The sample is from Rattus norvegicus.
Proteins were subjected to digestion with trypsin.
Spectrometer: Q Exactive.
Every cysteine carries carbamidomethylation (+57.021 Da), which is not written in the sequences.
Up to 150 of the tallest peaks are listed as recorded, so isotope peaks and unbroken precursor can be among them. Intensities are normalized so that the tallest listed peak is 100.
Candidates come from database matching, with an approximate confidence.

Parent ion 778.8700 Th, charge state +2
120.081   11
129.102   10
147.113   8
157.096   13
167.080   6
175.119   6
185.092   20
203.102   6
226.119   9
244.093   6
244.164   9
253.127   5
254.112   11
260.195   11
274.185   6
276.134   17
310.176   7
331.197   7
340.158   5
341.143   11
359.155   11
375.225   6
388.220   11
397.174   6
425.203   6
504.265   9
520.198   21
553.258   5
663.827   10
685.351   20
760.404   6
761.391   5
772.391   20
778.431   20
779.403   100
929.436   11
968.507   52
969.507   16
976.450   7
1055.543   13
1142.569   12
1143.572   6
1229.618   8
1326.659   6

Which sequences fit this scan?
ETPSSSPVSPQESPK
Confidence in the match: probable

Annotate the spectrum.
mz,ion
129.10,y1-H2O+
147.11,y1+
157.10,int(PS-CO)
167.08,int(PS-H2O)
185.09,int(PS)
203.10,a2+
226.12,int(PQ)
244.16,y2+
331.20,y3+
359.16,int(PSSS)
397.17,b4-H2O+
663.83,y13++
685.35,y6+
772.39,y7+
968.51,y9+
969.51,y9+ M+1
1055.54,y10+
1142.57,y11+
1143.57,y11+ M+1
1229.62,y12+
1326.66,y13+

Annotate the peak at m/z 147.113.
The ion y1+ accounts for m/z 147.113: the last residue (K), charge 1+.

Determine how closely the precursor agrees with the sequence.
The m/z calculates to 778.8756, so the error is -7.1 ppm.

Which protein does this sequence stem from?
RCG57450 (rCG_57450, A6JH59), residues 50 to 64 (not unique: other genes encoding it, 1).